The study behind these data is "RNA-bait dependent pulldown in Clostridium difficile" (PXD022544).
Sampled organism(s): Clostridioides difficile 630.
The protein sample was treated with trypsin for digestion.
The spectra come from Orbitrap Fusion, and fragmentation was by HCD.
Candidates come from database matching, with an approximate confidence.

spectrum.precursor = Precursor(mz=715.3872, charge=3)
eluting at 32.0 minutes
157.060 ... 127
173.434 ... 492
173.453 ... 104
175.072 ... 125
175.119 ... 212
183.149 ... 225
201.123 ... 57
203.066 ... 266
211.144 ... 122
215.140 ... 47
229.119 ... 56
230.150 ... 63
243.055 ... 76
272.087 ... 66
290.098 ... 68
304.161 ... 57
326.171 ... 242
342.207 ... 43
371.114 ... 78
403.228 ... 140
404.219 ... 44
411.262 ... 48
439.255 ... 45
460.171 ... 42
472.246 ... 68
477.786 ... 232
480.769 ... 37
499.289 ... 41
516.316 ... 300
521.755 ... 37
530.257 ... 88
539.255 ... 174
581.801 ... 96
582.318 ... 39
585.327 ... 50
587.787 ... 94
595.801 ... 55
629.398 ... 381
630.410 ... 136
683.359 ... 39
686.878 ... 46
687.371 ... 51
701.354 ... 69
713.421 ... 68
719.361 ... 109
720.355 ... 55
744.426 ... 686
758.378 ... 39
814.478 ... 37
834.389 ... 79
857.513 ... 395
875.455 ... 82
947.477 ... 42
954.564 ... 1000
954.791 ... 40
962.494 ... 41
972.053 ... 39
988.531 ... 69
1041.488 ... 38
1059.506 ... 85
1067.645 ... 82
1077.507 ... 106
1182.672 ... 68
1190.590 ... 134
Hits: {"SDSSTKIDKDLPLDILVER": "very strong"}
Theoretical neutral mass: 2143.1372 Da
Precursor error: +1.2 ppm
Share of listed intensity explained: 72%
Bonds covered: 14 of 18
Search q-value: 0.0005
Protein's organism: Clostridioides difficile
Stretches of unproven order: S1-D2, S4-I7
Peak assignments: y1 +R (175.119); y2 +E (304.161); y3 +V (403.228); y4 +L (516.316); y5 +I (629.398); y6 +D (744.426); y7 +L (857.513); y8 +P (954.564); y8++ (477.786); y9 +L (1067.645); y10 +D (1182.672); b2 +SD (203.066); b3 +S (290.098); b7 (719.361); b8 +D (834.389); b10 +KD (1077.507); b10++ (539.255); b11 +L (1190.590); b11++ (595.801); b14++ +PLD (758.378); y4-NH3 (499.289); b3-H2O (272.087); b5-H2O (460.171); b7-H2O (701.354); b10-H2O (1059.506); b10-H2O++ (530.257); a2 (175.072); int LP-CO (183.149); int ID-CO (201.123); int LP (211.144); int ID (229.119); int TK (230.150); int DLP (326.171); int DLPL (439.255)